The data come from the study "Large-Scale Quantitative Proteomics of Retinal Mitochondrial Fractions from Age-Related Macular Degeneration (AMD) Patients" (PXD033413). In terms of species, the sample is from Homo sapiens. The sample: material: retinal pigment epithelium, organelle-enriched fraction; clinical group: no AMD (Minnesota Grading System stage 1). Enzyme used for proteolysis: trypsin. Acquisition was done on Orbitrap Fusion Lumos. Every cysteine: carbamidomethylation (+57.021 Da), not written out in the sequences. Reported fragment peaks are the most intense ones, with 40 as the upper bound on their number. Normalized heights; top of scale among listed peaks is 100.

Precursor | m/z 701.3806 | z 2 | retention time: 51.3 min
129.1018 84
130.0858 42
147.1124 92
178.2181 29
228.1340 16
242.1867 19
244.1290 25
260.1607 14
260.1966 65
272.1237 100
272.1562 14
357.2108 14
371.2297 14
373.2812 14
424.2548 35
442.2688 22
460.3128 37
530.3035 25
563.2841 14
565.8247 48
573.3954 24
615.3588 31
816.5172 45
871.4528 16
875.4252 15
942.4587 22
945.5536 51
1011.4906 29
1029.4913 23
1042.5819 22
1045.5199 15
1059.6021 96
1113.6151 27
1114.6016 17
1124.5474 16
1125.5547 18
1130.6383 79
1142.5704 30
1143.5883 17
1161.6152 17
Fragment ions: 147.11 -> y1 +K, 260.20 -> y2 +L, 373.28 -> y3 +L, 460.31 -> y4 +S, 573.40 -> y5 +L, 816.52 -> y7 +DK, 945.55 -> y8 +E, 1059.60 -> y9 +N, 530.30 -> y9²⁺, 1130.64 -> y10 +A, 565.82 -> y10²⁺, 615.36 -> y11²⁺ +V, 272.12 -> b3 +GDV, 942.46 -> b9, 1029.49 -> b10 +S, 1142.57 -> b11 +L, 129.10 -> y1-H2O, 130.09 -> y1-NH3, 242.19 -> y2-H2O, 1042.58 -> y9-NH3, 1113.62 -> y10-NH3, 1124.55 -> b11-H2O, 244.13 -> a3, 357.21 -> internal-DKL, 1125.55 -> b11-H2O M+1
Proposed peptide: GDVANEDKLSLLK - very strong, 99%
Intensity explained: 79% | Bond coverage: 10 of 12 | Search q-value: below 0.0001 | Measured neutral mass: 1400.747 Da | Order not fixed by the main ion series: G1-D2, D7-K8